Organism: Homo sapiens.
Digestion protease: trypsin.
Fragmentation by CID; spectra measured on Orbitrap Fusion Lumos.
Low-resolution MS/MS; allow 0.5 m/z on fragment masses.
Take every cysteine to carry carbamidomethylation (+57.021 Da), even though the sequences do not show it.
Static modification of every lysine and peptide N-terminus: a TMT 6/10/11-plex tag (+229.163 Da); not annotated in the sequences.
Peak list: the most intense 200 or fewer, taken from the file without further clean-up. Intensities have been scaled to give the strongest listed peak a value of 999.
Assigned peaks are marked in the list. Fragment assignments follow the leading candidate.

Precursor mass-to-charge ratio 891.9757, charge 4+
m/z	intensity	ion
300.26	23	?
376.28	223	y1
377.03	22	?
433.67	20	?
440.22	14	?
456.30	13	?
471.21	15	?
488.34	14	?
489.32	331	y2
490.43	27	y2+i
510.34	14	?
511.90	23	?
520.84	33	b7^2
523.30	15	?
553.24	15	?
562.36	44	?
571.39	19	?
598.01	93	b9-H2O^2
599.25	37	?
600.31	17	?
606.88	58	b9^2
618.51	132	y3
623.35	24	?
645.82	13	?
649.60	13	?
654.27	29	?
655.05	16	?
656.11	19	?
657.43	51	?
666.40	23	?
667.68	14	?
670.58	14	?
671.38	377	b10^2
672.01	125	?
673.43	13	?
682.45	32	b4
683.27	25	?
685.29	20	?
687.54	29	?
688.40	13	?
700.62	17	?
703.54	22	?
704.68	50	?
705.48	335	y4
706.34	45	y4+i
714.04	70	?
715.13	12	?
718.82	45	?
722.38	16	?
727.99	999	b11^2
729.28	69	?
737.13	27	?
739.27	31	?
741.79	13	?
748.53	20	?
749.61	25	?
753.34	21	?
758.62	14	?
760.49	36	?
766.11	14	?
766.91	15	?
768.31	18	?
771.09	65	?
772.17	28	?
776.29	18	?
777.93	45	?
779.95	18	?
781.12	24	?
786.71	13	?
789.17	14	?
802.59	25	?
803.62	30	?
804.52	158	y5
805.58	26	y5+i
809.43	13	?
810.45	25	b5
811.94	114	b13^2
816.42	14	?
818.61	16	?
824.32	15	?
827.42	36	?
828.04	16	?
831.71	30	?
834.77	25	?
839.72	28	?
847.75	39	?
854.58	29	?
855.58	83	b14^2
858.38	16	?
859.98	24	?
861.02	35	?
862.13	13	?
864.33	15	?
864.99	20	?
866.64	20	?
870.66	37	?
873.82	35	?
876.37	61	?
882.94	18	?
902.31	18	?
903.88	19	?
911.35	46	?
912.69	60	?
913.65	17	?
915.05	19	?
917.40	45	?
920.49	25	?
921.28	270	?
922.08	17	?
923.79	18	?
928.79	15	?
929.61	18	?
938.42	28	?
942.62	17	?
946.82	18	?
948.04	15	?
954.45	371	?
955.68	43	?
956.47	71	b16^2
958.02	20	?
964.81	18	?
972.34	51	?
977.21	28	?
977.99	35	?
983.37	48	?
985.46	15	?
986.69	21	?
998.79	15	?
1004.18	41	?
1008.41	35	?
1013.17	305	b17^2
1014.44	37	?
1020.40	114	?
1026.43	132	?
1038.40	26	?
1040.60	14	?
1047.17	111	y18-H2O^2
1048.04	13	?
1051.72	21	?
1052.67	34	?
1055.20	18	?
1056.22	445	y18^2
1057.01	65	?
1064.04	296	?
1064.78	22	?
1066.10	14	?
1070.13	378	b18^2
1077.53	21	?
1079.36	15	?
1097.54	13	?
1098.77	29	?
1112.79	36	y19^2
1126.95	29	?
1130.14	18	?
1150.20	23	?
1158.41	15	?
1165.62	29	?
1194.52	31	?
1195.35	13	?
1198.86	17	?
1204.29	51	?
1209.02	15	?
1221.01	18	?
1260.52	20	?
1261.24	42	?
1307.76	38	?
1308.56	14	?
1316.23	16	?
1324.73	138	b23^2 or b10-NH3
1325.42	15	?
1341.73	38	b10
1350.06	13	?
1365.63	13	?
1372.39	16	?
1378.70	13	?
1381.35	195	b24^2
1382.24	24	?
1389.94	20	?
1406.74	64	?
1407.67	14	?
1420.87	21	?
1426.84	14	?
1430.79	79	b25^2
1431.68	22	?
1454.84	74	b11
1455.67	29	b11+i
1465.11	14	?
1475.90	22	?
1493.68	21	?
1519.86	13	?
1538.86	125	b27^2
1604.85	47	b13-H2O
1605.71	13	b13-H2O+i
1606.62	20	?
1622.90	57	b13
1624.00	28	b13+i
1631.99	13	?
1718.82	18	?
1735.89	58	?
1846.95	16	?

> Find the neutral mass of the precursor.
3563.874 Da, where the mass equals 4 times (m/z − 1.00728).

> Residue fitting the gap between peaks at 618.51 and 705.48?
A difference of 86.97 is observed; it matches serine (S), residue mass 87.03.

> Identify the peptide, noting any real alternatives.
HSVEQTETAELPASDSINPGNLQLVSELK
Assignment confidence: near certain

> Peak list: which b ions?
b4, b5, b7, b9, b10, b11, b13, b14, b16, b17, b18, b24, b25 and b27.

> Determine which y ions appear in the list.
y1, y2, y3, y4, y5, y18 and y19.

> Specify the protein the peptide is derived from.
Partner and localizer of BRCA2 (PALB2, Q86YC2), residues 834 to 862.

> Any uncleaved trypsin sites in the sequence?
Missed cleavages: none.